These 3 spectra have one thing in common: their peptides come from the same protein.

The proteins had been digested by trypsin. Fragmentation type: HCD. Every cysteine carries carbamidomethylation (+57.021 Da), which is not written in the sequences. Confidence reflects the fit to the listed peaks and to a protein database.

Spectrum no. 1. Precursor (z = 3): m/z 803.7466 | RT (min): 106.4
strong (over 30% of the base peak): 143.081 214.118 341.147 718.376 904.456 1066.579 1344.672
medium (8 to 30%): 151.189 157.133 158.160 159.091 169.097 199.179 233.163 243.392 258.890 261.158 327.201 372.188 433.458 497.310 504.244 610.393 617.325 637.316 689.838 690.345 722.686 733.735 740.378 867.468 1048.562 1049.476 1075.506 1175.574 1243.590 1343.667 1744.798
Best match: AAAIAVIHTAM(ox)PAGDVWTIDQNK (prob. 0.99)
Ion assignments: 214.118 [b3]; 904.456 [y7]; 718.376 [y6]; 143.081 [b2]; 341.147 [internal PAGD]; 1066.579 [b11]; 617.325 [y5]; 1343.667 [y12]; 1175.574 [y10]; 372.188 [y3-NH3]; 497.310 [b6]; 327.201 [b4]; 169.097 [internal PA]; 1048.562 [b11-H2O]; 504.244 [y4]; 261.158 [y2]; 159.091 [immonium W]; 610.393 [b7]

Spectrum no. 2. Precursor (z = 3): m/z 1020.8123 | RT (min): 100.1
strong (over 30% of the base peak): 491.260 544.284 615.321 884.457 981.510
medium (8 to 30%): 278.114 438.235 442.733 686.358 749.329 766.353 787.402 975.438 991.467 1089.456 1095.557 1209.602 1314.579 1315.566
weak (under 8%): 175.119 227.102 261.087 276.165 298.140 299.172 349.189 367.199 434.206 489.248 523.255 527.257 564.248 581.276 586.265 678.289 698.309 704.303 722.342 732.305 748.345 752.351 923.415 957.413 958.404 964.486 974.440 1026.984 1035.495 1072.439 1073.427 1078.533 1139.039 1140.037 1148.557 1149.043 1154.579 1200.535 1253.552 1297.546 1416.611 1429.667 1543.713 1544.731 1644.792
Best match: YNVGFNAPGAPEAGATNGYNNPPTAAPGNTR (prob. 0.99)
Ion assignments: 981.510 [y10]; 544.284 [y5]; 491.260 [y10++]; 884.457 [y9]; 615.321 [y6]; 766.353 [b7]; 749.329 [b7-NH3]; 1209.602 [y12]; 278.114 [b2]; 686.358 [y7]; 1095.557 [y11]; 442.733 [y9++]; 438.235 [internal PPTAA]; 991.467 [b10]; 787.402 [y8]; 975.438 [b10-NH3 M+1]; 974.440 [b10-NH3]; 1200.535 [b12-NH3]; 527.257 [y5-NH3]; 964.486 [y10-NH3]; 523.255 [internal PGAPEA]; 678.289 [b6-NH3]; 1035.495 [y21++]; 1429.667 [y14]; 298.140 [internal APE]; 349.189 [a3]; 434.206 [b4]; 175.119 [y1]; 564.248 [b5-NH3]; 581.276 [b5]; 227.102 [internal PE]; 748.345 [b7-H2O]; 1026.984 [y21-NH3++]; 1644.792 [y16]; 1139.039 [y24-H2O++]; 1078.533 [y11-NH3]; 367.199 [internal PPTA]; 261.087 [b2-NH3]; 1543.713 [y15]; 276.165 [y2]

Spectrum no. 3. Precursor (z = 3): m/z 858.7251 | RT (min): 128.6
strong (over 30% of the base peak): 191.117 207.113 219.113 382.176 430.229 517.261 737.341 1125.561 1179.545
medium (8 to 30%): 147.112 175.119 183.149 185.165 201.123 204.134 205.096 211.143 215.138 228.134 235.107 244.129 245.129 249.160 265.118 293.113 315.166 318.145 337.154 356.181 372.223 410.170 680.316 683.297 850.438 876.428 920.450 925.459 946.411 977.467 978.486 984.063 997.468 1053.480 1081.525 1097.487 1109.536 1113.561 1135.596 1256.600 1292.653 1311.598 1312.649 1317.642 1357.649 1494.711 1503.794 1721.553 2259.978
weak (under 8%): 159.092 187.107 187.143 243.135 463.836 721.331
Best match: AFYAEYTAYHTMFGAIGYSPEGK (prob. 0.99)
Ion assignments: 430.229 [y4]; 191.117 [a2]; 737.341 [y7]; 219.113 [b2]; 517.261 [y5]; 382.176 [b3]; 207.113 [internal YA-CO]; 1125.561 [y11]; 978.486 [y10]; 293.113 [internal EY]; 1357.649 [y13]; 204.134 [y2]; 235.107 [internal YA]; 1494.711 [y14]; 1256.600 [y12]; 265.118 [internal YT]; 850.438 [y8]; 315.166 [y3-H2O]; 147.112 [y1]; 205.096 [internal FG]; 680.316 [y6]; 187.107 [y2-NH3]

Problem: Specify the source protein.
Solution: Type IV fimbrial subunit (pilA, D3K481, Bdellovibrio bacteriovorus).

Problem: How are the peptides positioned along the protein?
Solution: AFYAEYTAYHTMFGAIGYSPEGK (60-82), YNVGFNAPGAPEAGATNGYNNPPTAAPGNTR (85-115), AAAIAVIHTAMPAGDVWTIDQNK (158-180).

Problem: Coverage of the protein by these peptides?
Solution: The coverage comes to 77 of 190 residues, or 41%.